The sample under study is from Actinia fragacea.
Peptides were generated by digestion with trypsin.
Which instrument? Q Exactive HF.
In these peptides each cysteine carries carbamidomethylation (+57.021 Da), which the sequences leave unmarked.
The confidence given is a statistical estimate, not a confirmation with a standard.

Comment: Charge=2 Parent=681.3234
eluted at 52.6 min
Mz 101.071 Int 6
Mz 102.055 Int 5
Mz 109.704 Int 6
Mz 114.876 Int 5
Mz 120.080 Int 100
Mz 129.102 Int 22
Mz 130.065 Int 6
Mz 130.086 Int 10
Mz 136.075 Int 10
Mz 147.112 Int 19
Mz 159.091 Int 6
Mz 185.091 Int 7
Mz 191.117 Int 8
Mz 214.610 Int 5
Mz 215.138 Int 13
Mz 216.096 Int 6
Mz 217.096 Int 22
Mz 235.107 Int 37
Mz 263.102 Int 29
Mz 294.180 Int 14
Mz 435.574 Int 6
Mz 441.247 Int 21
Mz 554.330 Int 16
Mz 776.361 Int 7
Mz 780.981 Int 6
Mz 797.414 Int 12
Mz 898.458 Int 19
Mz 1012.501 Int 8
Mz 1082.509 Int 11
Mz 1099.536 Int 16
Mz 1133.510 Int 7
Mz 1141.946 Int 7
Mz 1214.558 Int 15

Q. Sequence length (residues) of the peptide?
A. It has 11 residues.

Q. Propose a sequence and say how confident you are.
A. FDSNTNELFFK
How sure: 99%

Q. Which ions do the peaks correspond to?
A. 102.055 = imm. E, 120.080 = imm. F, 129.102 = y1-18, 130.086 = y1-17, 147.112 = y1, 216.096 = internal-NT, 235.107 = a2, 263.102 = b2, 294.180 = y2, 441.247 = y3, 554.330 = y4, 797.414 = y6, 898.458 = y7, 1012.501 = y8, 1082.509 = y9-17, 1099.536 = y9, 1214.558 = y10

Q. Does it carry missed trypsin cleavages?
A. Count: 0.

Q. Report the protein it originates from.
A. Uncharacterized protein LOC116299842 (LOC116299842, A0A6P8I8N3, Actinia tenebrosa), residues 420 to 430.

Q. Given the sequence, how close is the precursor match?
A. m/z (calc) = 681.3222; error = +1.7 ppm.